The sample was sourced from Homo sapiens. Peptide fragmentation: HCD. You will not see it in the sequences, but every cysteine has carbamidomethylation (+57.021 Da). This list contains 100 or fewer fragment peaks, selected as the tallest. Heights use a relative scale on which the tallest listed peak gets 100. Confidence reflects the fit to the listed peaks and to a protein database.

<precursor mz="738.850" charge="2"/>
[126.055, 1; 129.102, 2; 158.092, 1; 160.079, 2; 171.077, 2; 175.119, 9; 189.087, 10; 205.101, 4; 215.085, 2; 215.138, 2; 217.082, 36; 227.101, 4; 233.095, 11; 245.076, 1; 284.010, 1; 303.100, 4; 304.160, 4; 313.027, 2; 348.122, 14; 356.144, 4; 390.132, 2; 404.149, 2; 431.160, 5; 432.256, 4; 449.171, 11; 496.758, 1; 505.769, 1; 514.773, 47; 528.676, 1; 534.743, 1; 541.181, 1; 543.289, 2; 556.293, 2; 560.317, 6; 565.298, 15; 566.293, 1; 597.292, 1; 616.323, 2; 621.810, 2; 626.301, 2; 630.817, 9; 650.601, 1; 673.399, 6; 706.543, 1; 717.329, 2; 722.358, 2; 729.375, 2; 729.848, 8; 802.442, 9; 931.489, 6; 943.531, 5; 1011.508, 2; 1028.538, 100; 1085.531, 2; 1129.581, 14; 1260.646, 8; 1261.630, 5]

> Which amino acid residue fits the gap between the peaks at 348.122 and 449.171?
That is a gap of 101.049, so it matches threonine (T) (residue mass 101.048).

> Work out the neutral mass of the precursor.
Result 1475.685 Da; calc: (m/z − 1.00728) × 2.

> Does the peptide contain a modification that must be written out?
Negative.

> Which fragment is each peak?
- a2, 189.087
- MT-CO internal, 205.101
- MT-H2O internal, 215.085
- b2, 217.082
- PE internal, 227.101
- MT internal, 233.095
- y2, 304.160
- b3, 348.122
- PEE internal, 356.144
- b4-H2O, 431.160
- y3, 432.256
- b4, 449.171
- y8-H2O^2, 505.769
- y8^2, 514.773
- y4-NH3, 543.289
- y9-H2O^2, 556.293
- y4, 560.317
- y9^2, 565.298
- PEELQ internal, 597.292
- y10-H2O^2, 621.810
- y10^2, 630.817
- y5, 673.399
- parent-H2O^2, 729.848
- y6, 802.442
- y7, 931.489
- y8-NH3, 1011.508
- y8, 1028.538
- y9, 1129.581

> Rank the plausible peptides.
{"SEMTPEELQKRE": "90%"}

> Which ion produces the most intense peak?
Ion y8 is the peak at m/z 1028.538: the last 8 residues (PEELQKRE), charge 1+.

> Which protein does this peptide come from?
Small nuclear ribonucleoprotein Sm D2 (SNRPD2, P62316), residues 9 to 20.

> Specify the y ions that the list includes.
y2, y3, y4, y5, y6, y7, y8, y9 and y10.